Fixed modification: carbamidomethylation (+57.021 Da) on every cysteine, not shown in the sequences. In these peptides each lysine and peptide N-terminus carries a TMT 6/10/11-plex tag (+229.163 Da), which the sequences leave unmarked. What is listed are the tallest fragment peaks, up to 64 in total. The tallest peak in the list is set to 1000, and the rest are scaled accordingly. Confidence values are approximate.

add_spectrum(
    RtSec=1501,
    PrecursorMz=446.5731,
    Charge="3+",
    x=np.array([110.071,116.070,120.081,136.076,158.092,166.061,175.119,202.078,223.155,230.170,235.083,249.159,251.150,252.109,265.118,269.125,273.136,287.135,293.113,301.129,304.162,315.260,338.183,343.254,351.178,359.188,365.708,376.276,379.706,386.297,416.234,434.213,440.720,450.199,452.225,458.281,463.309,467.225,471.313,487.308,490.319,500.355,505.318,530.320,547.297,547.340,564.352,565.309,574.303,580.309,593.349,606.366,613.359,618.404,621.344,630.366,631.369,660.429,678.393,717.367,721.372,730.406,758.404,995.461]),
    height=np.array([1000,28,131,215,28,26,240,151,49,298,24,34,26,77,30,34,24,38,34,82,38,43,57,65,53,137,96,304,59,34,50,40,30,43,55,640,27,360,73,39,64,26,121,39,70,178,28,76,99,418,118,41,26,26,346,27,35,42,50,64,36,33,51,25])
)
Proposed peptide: IDYHIYER
Confidence: possible, 50%
Other candidates: IDYHLYER [possible, 50%]
Ions assigned under the best match: immonium H 110.071; immonium Y 136.076; y_1-NH3 158.092; y_1 175.119; internal-HI-CO 223.155; whole tag 230.170; internal-HI 251.150; internal-YE-CO 265.118; internal-YH-CO 273.136; y_2-NH3 287.135; internal-YE 293.113; internal-YH 301.129; y_2 304.162; a_1 315.260; b_1 343.254; y_5²⁺ 359.188; b_4²⁺ 379.706; y_6²⁺ 440.720; y_3-NH3 450.199; b_2 458.281; y_3 467.225; y_4 580.309; a_3 593.349; b_3 621.344; y_5 717.367; a_4 730.406; b_4 758.404; y_7 995.461

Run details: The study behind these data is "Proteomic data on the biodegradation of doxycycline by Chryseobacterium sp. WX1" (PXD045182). Sampled organism(s): Chryseobacterium sp. P567. Proteins were proteolysed with trypsin. Note that the data were acquired on Orbitrap Exploris 480 with HCD fragmentation.